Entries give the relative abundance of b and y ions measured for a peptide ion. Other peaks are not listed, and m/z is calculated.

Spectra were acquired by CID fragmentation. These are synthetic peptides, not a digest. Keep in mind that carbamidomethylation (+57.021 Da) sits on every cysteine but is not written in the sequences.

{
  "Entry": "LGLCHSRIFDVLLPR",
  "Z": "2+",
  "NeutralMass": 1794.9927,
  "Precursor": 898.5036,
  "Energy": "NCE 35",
  "moz": [272.172, 284.197, 385.256, 412.713, 430.255, 444.228, 469.255, 498.340, 581.286, 597.408, 600.303, 608.364, 649.837, 668.318, 706.379, 712.435, 762.921, 811.448, 813.451, 824.420, 841.962, 859.504, 937.504, 972.588, 1084.572, 1128.689, 1199.599, 1215.721, 1298.667, 1352.780, 1411.751, 1524.836, 1621.888, 1625.894],
  "i": [2, 1, 3, 1, 1, 1, 1, 4, 3, 100, 7, 2, 8, 9, 8, 4, 2, 4, 9, 7, 4, 6, 1, 5, 3, 1, 90, 2, 3, 2, 4, 7, 2, 1],
  "ion": ["y2", "b3", "y3", "b7^2+", "y7^2+", "b4", "b8^2+", "y4", "b5", "y5", "b10^2+", "y10^2+", "b11^2+", "b6", "b12^2+", "y6", "b13^2+", "b14^2+", "y13^2+", "b7", "y14^2+", "y7", "b8", "y8", "b9", "y9", "b10", "y10", "b11", "y11", "b12", "b13", "b14", "y13"]
}

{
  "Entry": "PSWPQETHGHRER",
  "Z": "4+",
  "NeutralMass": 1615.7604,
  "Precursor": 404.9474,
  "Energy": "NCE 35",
  "moz": [152.584, 154.092, 175.119, 185.092, 230.635, 264.472, 298.155, 327.675, 341.169, 371.171, 383.855, 396.205, 416.206, 446.728, 460.263, 468.224, 478.232, 482.220, 507.243, 511.250, 575.279, 579.260, 596.283, 597.322, 623.805, 654.343, 725.325, 791.402, 826.373],
  "i": [1, 1, 3, 6, 1, 4, 16, 9, 2, 5, 8, 100, 32, 21, 1, 2, 26, 5, 8, 34, 5, 1, 3, 1, 34, 1, 2, 1, 1],
  "ion": ["y2^2+", "y3^3+", "y1", "b2", "y3^2+", "y6^3+", "y7^3+", "y5^2+", "y8^3+", "b3", "y9^3+", "y6^2+", "y10^3+", "y7^2+", "y3", "b4", "y11^3+", "b8^2+", "y12^3+", "y8^2+", "y9^2+", "b10^2+", "b5", "y4", "y10^2+", "y5", "b6", "y6", "b7"]
}

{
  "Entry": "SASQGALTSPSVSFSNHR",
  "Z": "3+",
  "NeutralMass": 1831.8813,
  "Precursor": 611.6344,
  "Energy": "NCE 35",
  "moz": [175.119, 246.108, 257.130, 312.178, 374.167, 374.180, 423.714, 426.221, 431.188, 467.230, 502.226, 513.253, 515.757, 559.273, 609.797, 660.321, 666.339, 701.857, 716.357, 730.368, 747.353, 794.397, 829.892, 837.913, 846.422, 873.432, 900.442, 933.454, 1030.506, 1086.543, 1117.538, 1173.575],
  "i": [1, 1, 1, 1, 5, 5, 1, 1, 2, 3, 3, 4, 19, 44, 1, 1, 33, 21, 2, 100, 4, 10, 4, 23, 2, 1, 1, 1, 1, 1, 1, 1],
  "ion": ["y1", "b3", "y4^2+", "y2", "b4", "y6^2+", "y7^2+", "y3", "b5", "y8^2+", "b6", "y4", "y9^2+", "y10^2+", "y11^2+", "y5", "y12^2+", "y13^2+", "b8", "y14^2+", "y6", "y15^2+", "b17^2+", "y16^2+", "y7", "y17^2+", "b10", "y8", "y9", "b12", "y10", "b13"]
}

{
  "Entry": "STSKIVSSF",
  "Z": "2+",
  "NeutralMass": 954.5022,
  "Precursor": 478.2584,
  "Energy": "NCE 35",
  "moz": [166.086, 189.087, 253.118, 259.153, 276.119, 308.687, 340.150, 352.203, 384.219, 395.719, 404.214, 434.742, 439.219, 517.298, 552.303, 616.366, 680.398, 703.398, 767.430, 790.430, 868.477],
  "i": [38, 24, 28, 1, 2, 1, 61, 1, 2, 42, 15, 4, 14, 14, 8, 100, 6, 32, 83, 50, 1],
  "ion": ["y1", "b2", "y2", "b5^2+", "b3", "b6^2+", "y3", "b7^2+", "y7^2+", "b8^2+", "b4", "y8^2+", "y4", "b5", "y5", "b6", "y6", "b7", "y7", "b8", "y8"]
}

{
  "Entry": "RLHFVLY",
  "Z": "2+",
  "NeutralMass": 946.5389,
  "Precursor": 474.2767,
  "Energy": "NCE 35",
  "moz": [182.081, 270.192, 277.664, 295.165, 327.198, 383.740, 394.234, 396.226, 407.251, 541.302, 554.320, 653.388, 678.361, 766.472, 791.445],
  "i": [10, 2, 4, 33, 39, 100, 2, 1, 8, 3, 8, 61, 1, 18, 1],
  "ion": ["y1", "b2", "b4^2+", "y2", "b5^2+", "b6^2+", "y3", "y6^2+", "b3", "y4", "b4", "b5", "y5", "b6", "y6"]
}